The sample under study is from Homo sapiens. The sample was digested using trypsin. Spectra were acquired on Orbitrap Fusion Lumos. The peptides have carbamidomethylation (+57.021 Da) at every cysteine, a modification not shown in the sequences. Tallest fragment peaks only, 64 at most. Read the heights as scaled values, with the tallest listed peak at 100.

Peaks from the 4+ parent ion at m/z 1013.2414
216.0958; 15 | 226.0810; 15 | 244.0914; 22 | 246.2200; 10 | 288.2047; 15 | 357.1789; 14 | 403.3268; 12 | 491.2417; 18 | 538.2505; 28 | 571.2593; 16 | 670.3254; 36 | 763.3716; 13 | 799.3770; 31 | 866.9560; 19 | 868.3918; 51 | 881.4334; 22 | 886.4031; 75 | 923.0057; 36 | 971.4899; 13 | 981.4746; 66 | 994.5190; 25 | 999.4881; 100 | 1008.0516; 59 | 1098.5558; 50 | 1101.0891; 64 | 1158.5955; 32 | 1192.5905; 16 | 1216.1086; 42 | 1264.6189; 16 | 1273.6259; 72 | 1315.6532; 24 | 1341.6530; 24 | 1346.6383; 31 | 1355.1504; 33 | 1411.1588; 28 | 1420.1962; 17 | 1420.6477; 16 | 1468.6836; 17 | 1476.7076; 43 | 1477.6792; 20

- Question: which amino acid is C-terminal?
  Residue: lysine (K).

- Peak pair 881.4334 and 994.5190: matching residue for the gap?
  Here the gap is 113.0856, a match for leucine or isoleucine (L/I) with its residue mass of 113.0841.

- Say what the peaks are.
  216.0958 internal TN, 226.0810 internal NE-H2O, 244.0914 internal NE, 357.1789 internal GEGI, 491.2417 b9-H2O 2+, 538.2505 y4, 571.2593 b5, 670.3254 b6, 763.3716 y6-NH3, 799.3770 b7, 868.3918 b8-H2O, 881.4334 y7, 886.4031 b8, 923.0057 y15 2+, 971.4899 a9, 981.4746 b9-H2O, 994.5190 y8, 999.4881 b9, 1008.0516 y17 2+, 1098.5558 b10, 1101.0891 y19 2+, 1158.5955 y20 2+, 1216.1086 y21 2+, 1264.6189 y22-H2O 2+, 1273.6259 y22 2+, 1315.6532 y11, 1341.6530 b12, 1346.6383 y23-NH3 2+, 1355.1504 y23 2+, 1411.1588 y24-NH3 2+, 1476.7076 y25 2+

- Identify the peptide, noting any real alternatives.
  FAHTNVESLVNEYDDN(deam)GEGIILFRPSHLTNKFEDK (confident)